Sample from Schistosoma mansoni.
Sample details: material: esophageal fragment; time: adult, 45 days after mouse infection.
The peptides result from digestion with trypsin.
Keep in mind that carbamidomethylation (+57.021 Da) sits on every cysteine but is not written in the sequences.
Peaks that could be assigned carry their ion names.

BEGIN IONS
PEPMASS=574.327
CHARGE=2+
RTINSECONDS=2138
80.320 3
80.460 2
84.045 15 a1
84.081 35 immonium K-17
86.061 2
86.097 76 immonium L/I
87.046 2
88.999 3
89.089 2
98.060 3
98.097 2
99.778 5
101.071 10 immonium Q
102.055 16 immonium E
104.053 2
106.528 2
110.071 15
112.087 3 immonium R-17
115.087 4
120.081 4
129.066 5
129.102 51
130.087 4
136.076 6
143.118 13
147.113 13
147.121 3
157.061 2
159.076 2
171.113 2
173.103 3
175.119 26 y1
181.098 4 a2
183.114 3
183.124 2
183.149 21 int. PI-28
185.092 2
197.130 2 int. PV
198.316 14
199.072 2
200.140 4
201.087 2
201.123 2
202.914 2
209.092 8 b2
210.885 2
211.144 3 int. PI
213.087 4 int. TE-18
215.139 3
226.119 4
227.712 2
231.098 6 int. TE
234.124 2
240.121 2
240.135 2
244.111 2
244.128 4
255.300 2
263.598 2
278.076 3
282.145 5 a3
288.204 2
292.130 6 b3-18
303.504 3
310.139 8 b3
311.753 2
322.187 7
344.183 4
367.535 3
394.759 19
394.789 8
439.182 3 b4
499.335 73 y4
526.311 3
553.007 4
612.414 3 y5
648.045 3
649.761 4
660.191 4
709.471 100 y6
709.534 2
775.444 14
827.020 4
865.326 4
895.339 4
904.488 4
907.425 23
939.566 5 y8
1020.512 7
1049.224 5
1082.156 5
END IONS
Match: (-17.03)-QPTEPIPVKR
P(correct): 0.99
Calculated monoisotopic mass: 1146.6397 Da | Matched intensity: 55% | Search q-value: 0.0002 | Order not fixed by the main ion series: Q1-P2, P7-K9